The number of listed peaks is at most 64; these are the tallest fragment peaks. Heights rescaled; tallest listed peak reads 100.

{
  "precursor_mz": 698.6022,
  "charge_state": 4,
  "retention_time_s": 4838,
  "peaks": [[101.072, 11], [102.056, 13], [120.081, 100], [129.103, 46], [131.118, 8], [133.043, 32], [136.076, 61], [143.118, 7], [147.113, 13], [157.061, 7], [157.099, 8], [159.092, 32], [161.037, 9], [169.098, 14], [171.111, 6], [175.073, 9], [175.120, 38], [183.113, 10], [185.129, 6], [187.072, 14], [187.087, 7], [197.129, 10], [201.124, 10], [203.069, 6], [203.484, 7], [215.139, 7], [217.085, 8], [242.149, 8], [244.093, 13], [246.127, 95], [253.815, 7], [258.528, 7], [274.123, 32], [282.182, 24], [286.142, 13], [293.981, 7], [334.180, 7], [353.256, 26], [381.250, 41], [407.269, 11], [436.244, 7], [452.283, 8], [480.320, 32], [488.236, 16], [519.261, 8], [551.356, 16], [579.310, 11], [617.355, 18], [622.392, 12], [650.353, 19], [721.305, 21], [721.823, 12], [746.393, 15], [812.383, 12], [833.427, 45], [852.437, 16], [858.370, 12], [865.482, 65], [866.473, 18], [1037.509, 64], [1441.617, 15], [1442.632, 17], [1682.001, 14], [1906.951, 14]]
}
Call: VPALVAAGADVLC(cam)IDSSDGFSEWQKR [probable]
Mods: carbamidomethylation on C13
Chemical formula: C122H191N33O40S
Monoisotopic mass: 2790.3647 Da
Precursor mass error: +5.4 ppm
Matched intensity: 52%
Bond coverage: 12 of 25
Protein: Inosine-5'-monophosphate dehydrogenase (HMPREF9195_00838, A0AA87TFB7)
Order not shown by the fragments: V1-P2, A3-L4, G8-D10, V11-I14, D15-D18, G19-F20, W23-K25
Annotation: immonium F 120.08; b10+ 865.48; y8+ 1037.51; y6+ 833.43; b4+ 381.25; y1+ 175.12; immonium C(cam) 133.04; immonium W 159.09; b5+ 480.32; a4+ 353.26; int PAL 282.18; y4+ 617.36; y12+ isotope 1442.63; b6+ 551.36; y12+ 1441.62; y5+ 746.39; int ADV 286.14; immonium E 102.06; int GAD 244.09; b7+ 622.39; immonium Q 101.07; b2+ 197.13; y8++ 519.26; int VAA 242.15

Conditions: Sample details: material: cell pellet. The digest was prepared with trypsin. Acquisition was done on Q Exactive.